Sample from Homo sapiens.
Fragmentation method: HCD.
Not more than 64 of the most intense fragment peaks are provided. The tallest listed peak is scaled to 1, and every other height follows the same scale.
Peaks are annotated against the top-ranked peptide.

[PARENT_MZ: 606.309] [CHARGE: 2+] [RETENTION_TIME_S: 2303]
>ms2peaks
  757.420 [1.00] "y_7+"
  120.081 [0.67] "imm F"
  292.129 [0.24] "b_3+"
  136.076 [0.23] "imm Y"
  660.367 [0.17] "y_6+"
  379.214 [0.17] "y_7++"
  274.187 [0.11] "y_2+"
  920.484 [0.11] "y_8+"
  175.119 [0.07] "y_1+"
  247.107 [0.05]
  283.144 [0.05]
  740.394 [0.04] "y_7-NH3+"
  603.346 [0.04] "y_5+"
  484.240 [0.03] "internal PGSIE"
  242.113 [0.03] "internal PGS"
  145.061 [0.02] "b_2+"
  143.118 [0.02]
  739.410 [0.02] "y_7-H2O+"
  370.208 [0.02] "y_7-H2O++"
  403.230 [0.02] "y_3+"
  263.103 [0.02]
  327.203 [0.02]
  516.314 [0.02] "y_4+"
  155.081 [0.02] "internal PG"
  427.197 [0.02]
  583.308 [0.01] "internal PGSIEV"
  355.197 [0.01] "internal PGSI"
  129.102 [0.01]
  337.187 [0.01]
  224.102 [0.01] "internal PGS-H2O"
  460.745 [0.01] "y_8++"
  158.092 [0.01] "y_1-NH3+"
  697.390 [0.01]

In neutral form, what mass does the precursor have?
Using (m/z − 1.00728) × 2, the mass is 1210.603 Da.

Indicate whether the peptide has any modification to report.
No, none.

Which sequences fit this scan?
SGFYPGSIEVR (99%)

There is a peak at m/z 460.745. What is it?
m/z 460.745 is labelled y_8++, which refers to the last 8 residues (YPGSIEVR), charge 2+.

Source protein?
HLA class II histocompatibility antigen, DRB1 beta chain (HLA-DRB1, P01911), residues 149 to 159 (other genes whose proteins hold it: 1).